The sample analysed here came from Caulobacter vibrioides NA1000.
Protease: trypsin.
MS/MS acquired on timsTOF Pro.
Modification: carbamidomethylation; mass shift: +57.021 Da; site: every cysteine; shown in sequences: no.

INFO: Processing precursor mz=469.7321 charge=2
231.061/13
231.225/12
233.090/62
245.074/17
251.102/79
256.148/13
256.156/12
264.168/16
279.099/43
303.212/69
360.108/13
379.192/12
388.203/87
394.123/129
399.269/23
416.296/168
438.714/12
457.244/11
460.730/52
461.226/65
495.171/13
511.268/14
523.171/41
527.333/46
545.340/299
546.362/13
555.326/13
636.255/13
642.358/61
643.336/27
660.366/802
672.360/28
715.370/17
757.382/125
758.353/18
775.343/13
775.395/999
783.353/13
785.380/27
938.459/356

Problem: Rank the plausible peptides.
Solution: YDDELKR, near certain

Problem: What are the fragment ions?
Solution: y_6+ (775.395) | y_5+ (660.366) | p+ (938.459) | y_4+ (545.340) | y_3+ (416.296) | b_3+ (394.123) | y_6-H2O+ (757.382) | y_6++ (388.203) | a_2+ (251.102) | y_2+ (303.212) | p-NH3++ (461.226) | y_5-H2O+ (642.358) | p-H2O++ (460.730) | y_4-H2O+ (527.333) | b_2+ (279.099) | b_4+ (523.171) | y_5-NH3+ (643.336) | y_3-NH3+ (399.269) | y_4-H2O++ (264.168) | int. DD (231.061) | a_4+ (495.171) | b_5+ (636.255) | y_6-H2O++ (379.192)